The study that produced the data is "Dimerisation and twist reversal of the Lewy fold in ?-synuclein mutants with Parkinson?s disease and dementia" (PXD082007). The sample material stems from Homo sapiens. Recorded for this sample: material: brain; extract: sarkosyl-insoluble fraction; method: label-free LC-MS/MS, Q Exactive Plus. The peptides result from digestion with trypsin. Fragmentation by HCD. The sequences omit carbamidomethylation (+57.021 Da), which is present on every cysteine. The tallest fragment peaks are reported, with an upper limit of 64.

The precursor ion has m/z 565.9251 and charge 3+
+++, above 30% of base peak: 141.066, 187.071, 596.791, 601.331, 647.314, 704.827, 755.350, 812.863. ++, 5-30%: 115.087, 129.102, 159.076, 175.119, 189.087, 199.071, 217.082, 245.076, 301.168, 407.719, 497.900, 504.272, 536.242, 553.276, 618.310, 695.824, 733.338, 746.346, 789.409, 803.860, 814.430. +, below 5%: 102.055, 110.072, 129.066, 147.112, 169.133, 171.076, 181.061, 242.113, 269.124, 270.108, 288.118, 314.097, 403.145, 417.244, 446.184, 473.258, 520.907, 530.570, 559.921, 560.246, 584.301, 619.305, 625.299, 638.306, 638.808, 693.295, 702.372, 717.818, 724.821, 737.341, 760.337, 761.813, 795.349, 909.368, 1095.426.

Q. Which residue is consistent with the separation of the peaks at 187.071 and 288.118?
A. They sit 101.047 apart, and that matches threonine (T) (residue mass 101.048).

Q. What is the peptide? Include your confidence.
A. ADTDTSCRSTPSLER - 0.99

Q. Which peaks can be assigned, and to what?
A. 175.12 [y1] | 417.24 [y3] | 504.27 [y4] | 601.33 [y5] | 301.17 [y5++] | 702.37 [y6] | 789.41 [y7] | 473.26 [y8++] | 553.28 [y9++] | 596.79 [y10++] | 647.31 [y11++] | 704.83 [y12++] | 755.35 [y13++] | 812.86 [y14++] | 187.07 [b2] | 288.12 [b3] | 403.15 [b4] | 1095.43 [b10] | 584.30 [y5-NH3] | 638.31 [y11-H2O++] | 695.82 [y12-H2O++] | 746.35 [y13-H2O++] | 803.86 [y14-H2O++] | 270.11 [b3-H2O] | 159.08 [a2] | 559.92 [parent-H2O+++] | 560.25 [parent-NH3+++] | 171.08 [int(TS-H2O)] | 189.09 [int(TS)] | 199.07 [int(DT-H2O)] | 217.08 [int(DT)] | 102.06 [imm E] | 638.81 [y11-H2O++ 13C]